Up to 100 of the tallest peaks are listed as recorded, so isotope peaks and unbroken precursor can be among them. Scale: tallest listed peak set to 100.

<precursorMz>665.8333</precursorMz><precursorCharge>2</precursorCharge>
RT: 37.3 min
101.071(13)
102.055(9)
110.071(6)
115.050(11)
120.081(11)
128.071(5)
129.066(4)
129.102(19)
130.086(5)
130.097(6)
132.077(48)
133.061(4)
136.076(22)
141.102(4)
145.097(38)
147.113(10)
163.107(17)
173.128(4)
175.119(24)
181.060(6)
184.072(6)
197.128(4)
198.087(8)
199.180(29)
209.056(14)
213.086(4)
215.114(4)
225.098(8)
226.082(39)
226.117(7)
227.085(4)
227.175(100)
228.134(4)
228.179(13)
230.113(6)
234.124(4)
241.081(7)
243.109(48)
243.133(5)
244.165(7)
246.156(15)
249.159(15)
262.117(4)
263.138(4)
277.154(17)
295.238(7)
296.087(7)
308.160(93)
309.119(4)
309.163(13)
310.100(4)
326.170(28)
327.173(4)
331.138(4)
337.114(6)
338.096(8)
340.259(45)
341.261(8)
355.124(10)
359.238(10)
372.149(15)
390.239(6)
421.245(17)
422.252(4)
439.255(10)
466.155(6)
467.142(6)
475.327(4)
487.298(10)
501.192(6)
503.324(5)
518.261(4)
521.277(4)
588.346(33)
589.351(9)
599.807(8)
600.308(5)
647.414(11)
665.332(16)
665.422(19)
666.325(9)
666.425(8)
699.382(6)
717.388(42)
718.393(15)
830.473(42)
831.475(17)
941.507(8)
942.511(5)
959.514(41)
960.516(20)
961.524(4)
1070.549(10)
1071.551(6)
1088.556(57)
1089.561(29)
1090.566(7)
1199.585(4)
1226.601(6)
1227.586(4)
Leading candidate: NQEELETQIAR (confidence 99%)
PTMs: none; Formula: C54H91N17O22; Theoretical neutral mass: 1329.6525 Da; Backbone bonds with an ion: 9 of 10; Source protein: Slo-interacting protein 1 (Slip1, Q8MR31); Observed mass: 1329.652 Da; Order not shown by the fragments: N1-Q2
Assigned peaks: {"101.071": "Q immonium", "102.055": "E immonium", "175.119": "y1", "215.114": "a2", "225.098": "b2-H2O", "226.082": "b2-NH3", "227.085": "b2-NH3 isotope", "243.109": "b2", "246.156": "y2", "355.124": "b3-NH3", "359.238": "y3", "372.149": "b3", "487.298": "y4", "501.192": "b4", "588.346": "y5", "589.351": "y5 isotope", "599.807": "y10-H2O++", "600.308": "y10-H2O++ isotope", "699.382": "y6-H2O", "717.388": "y6", "718.393": "y6 isotope", "830.473": "y7", "831.475": "y7 isotope", "941.507": "y8-H2O", "942.511": "y8-H2O isotope", "959.514": "y8", "960.516": "y8 isotope", "961.524": "y8 2nd isotope", "1070.549": "y9-H2O", "1071.551": "y9-H2O isotope", "1088.556": "y9", "1089.561": "y9 isotope", "1090.566": "y9 2nd isotope", "1199.585": "y10-NH3"}

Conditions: Sample species: Drosophila melanogaster. Enzyme used for proteolysis: trypsin. MS instrument: Q Exactive | fragmentation: HCD.